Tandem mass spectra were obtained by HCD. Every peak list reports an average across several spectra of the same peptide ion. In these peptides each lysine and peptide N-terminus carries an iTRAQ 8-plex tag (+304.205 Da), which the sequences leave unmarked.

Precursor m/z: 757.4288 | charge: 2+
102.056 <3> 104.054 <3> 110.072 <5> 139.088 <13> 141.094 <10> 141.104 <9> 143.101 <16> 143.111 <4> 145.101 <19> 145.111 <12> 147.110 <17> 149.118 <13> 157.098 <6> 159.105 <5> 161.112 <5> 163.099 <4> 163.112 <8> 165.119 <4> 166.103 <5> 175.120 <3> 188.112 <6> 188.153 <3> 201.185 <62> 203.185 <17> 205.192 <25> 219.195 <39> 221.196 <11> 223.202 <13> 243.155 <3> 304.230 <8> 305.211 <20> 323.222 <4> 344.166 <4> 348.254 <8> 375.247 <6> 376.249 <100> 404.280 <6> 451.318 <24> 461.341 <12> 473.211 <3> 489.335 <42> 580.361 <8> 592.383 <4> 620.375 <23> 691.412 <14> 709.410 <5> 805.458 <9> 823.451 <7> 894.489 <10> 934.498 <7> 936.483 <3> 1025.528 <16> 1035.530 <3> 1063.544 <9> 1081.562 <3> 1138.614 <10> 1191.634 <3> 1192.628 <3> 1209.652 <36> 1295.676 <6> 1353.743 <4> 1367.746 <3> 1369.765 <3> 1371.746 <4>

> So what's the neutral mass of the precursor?
1512.843 Da, where the mass equals 2 times (m/z − 1.00728).

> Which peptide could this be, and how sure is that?
AIMANEEK (prob. 99%)

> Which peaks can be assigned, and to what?
376.25 b1+, 489.34 b2+, 451.32 y1+, 620.38 b3+, 305.21 whole tag, 1025.53 y6+, 691.41 b4+, 461.34 a2+, 894.49 y5+, 1138.61 y7+, 805.46 b5+, 1063.54 b7+, 348.25 a1+, 580.36 y2+, 934.50 b6+, 823.45 y4+, 709.41 y3+, 592.38 a3+, 104.05 imm. M, 102.06 imm. E

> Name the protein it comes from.
GMP synthase [glutamine-hydrolyzing] (guaA, P04079), residues 166 to 173.